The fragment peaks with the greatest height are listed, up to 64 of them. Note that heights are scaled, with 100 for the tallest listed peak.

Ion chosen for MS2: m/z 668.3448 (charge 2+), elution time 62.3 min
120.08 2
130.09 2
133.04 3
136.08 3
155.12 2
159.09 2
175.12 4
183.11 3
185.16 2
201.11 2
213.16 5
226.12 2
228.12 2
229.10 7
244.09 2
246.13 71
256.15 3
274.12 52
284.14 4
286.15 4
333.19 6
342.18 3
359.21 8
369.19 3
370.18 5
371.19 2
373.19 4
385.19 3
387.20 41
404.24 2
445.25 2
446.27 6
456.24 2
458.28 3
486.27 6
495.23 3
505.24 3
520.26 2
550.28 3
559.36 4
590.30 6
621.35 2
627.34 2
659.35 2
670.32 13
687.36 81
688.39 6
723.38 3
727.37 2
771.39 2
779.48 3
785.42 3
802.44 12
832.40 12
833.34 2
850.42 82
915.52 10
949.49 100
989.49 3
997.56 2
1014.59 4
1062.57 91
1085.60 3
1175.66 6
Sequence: C[Carbamidomethyl]LIVYPWTQR
Confidence in the match: 0.99
Modifications: carbamidomethylation on C1; Elemental formula: C62H94N16O15S; Mass error: -4.1 ppm; Matched intensity: 80%; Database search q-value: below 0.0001; Measured neutral mass: 1334.675 Da; Order taken from the database: W7-Q9
Peak annotations: 133.04 a1+, 136.08 Imm-Y, 175.12 y1+, 185.16 int(IV-CO), 213.16 int(IV), 246.13 a2+, 274.12 b2+, 286.15 y2-NH3+, 359.21 a3+, 387.20 b3+, 458.28 a4+, 486.27 b4+, 590.30 y4+, 670.32 y5-NH3+, 687.36 y5+, 832.40 y6-H2O+, 850.42 y6+, 949.49 y7+, 1062.57 y8+, 1175.66 y9+

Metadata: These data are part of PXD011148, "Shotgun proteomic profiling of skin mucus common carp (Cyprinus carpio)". The specimen is from Cyprinus carpio. Sample conditions: material: skin mucus; treatment: Ichthyophthirius multifiliis exposure by cohabitation; time: 9 days post-exposure; group: exposed 9 days. The peptides come from proteins digested with trypsin. Spectra were acquired on TripleTOF 5600.